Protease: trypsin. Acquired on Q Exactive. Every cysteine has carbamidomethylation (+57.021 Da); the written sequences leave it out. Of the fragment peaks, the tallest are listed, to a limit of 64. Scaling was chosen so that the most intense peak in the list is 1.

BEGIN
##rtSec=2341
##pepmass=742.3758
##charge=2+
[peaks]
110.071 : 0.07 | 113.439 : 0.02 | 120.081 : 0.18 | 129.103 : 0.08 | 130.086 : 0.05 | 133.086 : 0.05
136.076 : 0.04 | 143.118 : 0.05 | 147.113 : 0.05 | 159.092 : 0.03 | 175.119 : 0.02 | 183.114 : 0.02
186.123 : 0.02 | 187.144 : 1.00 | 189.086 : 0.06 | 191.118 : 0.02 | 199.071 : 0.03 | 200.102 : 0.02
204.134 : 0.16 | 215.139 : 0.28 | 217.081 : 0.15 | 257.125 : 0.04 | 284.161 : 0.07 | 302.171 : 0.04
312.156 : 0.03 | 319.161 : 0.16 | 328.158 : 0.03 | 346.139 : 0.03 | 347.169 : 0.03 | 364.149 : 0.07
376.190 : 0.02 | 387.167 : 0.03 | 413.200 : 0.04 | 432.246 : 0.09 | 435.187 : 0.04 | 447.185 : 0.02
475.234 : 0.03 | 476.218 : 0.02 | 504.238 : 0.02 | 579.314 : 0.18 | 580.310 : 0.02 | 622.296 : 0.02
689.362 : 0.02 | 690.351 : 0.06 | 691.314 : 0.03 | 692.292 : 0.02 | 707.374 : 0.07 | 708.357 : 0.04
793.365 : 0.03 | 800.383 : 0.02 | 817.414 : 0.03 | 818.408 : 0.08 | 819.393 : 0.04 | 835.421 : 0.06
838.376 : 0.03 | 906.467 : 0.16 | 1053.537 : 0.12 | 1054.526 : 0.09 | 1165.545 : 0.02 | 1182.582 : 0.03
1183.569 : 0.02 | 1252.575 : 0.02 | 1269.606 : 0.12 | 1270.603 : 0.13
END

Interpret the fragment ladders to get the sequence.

With a charge of 2+, the precursor at m/z 742.3758 amounts to 1482.737 Da as a neutral molecule.

y series, reading in from the C-terminus, initial value water plus a proton (19.018):
y1 147.113: +128.095 = K
y2 204.134: +57.021 = G
y3 319.161: +115.027 = D
y4 432.246: +113.085 = L/I
y5 579.314: +147.068 = F
y6 707.374: +128.060 = Q
y8 906.467: +199.093 = perhaps A + Q (order unknown)
y9 1053.537: +147.070 = F
y10 1182.582: +129.045 = E
y11 1269.606: +87.024 = S
From the final y ion to the full peptide (MH+): 214.14 = perhaps L/I + T (order unknown)

b-ion ladder, read starting at the N-terminus, from a single proton (1.007):
b2 215.139: +214.132 = perhaps L/I + T (order unknown)
b3 302.171: +87.032 = S

Reading, N- to C-terminus: [214.132 Da]SEF[199.093 Da]QFLDGK (unresolved stretches are given as masses). I and L are not distinguished.

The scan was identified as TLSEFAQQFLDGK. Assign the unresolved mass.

TL accounts for the 214.132 gap (calc. 214.132).
AQ accounts for the 199.093 gap (calc. 199.096).
Its calculated mass is 1482.735 Da, and the precursor gives 1482.737.

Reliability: high
Peak annotations: 147.11 (y1), 204.13 (y2), 319.16 (y3), 432.25 (y4), 579.31 (y5), 707.37 (y6), 906.47 (y8), 1053.54 (y9), 1182.58 (y10), 1269.61 (y11), 215.14 (b2), 302.17 (b3), 129.10 (y1-H2O), 130.09 (y1-NH3), 186.12 (y2-H2O), 689.36 (y6-H2O), 690.35 (y6-NH3), 817.41 (y7-H2O), 818.41 (y7-NH3), 1165.55 (y10-NH3), 1252.58 (y11-NH3), 284.16 (b3-H2O), 413.20 (b4-H2O), 187.14 (a2), 189.09 (internal SE-CO), 199.07 (internal SE-H2O), 200.10 (internal AQ), 217.08 (internal SE), 257.13 (internal QQ), 346.14 (internal SEF-H2O), 347.17 (internal FAQ), 364.15 (internal SEF), 376.19 (internal FLD), 435.19 (internal SEFA), 120.08 (Imm-F), 1270.60 (y11 13C)